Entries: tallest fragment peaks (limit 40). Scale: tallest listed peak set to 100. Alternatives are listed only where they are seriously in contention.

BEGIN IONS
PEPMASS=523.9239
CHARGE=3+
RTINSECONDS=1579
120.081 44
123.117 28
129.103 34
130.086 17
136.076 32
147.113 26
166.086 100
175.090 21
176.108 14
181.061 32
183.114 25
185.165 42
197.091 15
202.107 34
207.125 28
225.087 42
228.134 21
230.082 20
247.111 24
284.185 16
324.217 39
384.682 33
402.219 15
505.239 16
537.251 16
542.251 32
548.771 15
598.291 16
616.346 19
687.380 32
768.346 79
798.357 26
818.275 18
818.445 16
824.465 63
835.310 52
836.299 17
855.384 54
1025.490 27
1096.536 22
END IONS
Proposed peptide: VM[Oxidation]LNAGLSPEHEEK
Estimated probability: 99%
Modifications: oxidation on M2
Explained intensity: 32%
From protein: Phosphoenolpyruvate-dependent phosphotransferase system (ptsP, P37177)
Location: 437-450
Taxon: Escherichia coli
Precursor neutral mass: 1568.750 Da
Order not shown by the fragments: V1-M2, L3-N4, G6-L7, P9-E10, H11-E13
Peak identities: 147.113 y1 | 542.251 y4 | 768.346 y6 | 384.682 y6 2+ | 855.384 y7 | 1025.490 y9 | 1096.536 y10 | 548.771 y10 2+ | 247.111 b2 | 129.103 y1-H2O | 130.086 y1-NH3 | 183.114 b2-CH4SO

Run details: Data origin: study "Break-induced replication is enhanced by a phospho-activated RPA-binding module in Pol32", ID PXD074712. Organisms in this study: Escherichia coli and Saccharomyces cerevisiae. Experimental condition: material: recombinant Trx-Pol32 RBM (aa 248-264) fusion protein expressed in E. coli; treatment: in vitro kinase reaction with TAP-tagged Rim11. Digestion enzyme: trypsin. Instrument used: Orbitrap Exploris 480. Fragmentation used: HCD.